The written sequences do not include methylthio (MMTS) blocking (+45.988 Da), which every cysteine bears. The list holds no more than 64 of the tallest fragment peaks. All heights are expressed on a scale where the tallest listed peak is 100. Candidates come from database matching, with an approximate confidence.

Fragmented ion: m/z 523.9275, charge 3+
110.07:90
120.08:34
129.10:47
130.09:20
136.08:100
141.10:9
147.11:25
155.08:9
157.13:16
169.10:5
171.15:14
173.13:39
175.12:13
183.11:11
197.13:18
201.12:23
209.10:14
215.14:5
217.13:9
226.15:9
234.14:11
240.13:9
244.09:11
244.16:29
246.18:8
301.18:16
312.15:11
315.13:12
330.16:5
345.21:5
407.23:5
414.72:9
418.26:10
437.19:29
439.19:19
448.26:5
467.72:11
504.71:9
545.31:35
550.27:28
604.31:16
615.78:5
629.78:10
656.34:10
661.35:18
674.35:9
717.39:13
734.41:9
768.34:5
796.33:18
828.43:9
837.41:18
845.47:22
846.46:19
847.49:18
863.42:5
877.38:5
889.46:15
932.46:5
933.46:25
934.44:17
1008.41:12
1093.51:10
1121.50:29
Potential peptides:
1) AHNNIMDINEAISK: 99%
Elemental formula: C65H108N20O23S | Mass error: -0.6 ppm | Matched intensity: 33% | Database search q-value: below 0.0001 | Neutral mass: 1568.761 Da | Residues the ladder does not order: A1-H2, N9-E10, A11-I12
Explained peaks:
110.07,imm. H
129.10,y1-18
130.09,y1-17
147.11,y1
201.12,y4-17(2+)
209.10,b2
234.14,y2
315.13,internal NEA
418.26,y4
437.19,b4
550.27,b5
661.35,y6
768.34,a7
796.33,b7
889.46,y8

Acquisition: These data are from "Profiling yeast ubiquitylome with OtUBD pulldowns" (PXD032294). Species of origin: Saccharomyces cerevisiae. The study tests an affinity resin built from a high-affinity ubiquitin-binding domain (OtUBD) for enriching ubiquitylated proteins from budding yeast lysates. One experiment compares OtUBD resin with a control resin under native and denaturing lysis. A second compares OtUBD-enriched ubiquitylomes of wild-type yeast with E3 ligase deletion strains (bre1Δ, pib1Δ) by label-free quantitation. Recorded for this sample: material: whole cell lysate, affinity pulldown eluate; medium: YPD; time: mid-exponential phase. Digested with trypsin. MS used: Q Exactive.